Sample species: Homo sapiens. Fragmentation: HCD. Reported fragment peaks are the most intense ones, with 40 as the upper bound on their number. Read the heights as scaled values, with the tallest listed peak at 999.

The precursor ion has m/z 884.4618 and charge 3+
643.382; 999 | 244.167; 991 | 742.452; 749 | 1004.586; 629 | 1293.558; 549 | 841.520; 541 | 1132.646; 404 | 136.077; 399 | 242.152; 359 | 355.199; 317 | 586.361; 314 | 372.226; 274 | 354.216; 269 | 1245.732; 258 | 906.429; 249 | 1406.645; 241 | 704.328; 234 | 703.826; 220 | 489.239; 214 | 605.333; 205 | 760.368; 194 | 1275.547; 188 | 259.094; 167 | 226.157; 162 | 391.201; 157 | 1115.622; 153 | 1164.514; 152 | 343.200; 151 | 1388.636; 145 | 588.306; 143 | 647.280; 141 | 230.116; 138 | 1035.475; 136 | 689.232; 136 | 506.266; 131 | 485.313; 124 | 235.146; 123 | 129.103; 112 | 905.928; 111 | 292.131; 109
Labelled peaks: 244.17 -> y2 +PK, 372.23 -> y3 +Q, 485.31 -> y4 +L, 586.36 -> y5 +T, 643.38 -> y6 +G, 742.45 -> y7 +V, 841.52 -> y8 +V, 1004.59 -> y9 +Y, 1132.65 -> y10 +Q, 1245.73 -> y11 +I, 230.12 -> b2 +QT, 343.20 -> b3 +L, 506.27 -> b4 +Y, 605.33 -> b5 +V, 906.43 -> b8 +DAD, 1035.48 -> b9 +E, 1164.51 -> b10 +E, 1293.56 -> b11 +E, 1406.65 -> b12 +I, 129.10 -> y1-H2O, 226.16 -> y2-H2O, 354.22 -> y3-H2O, 355.20 -> y3-NH3, 1115.62 -> y10-NH3, 489.24 -> b4-NH3, 588.31 -> b5-NH3, 1275.55 -> b11-H2O, 1388.64 -> b12-H2O, 242.15 -> int. IQ, 259.09 -> int. EE, 292.13 -> int. QY, 391.20 -> int. QYV, 136.08 -> immonium Y
Top candidate: QTLYVDADEEEIIQYVVGTLQPK [very high, 99%]
Mods: none
Theoretical neutral mass: 2650.3378 Da
Share of listed intensity explained: 90%
Bond coverage: 18 of 22
Taxon: Homo sapiens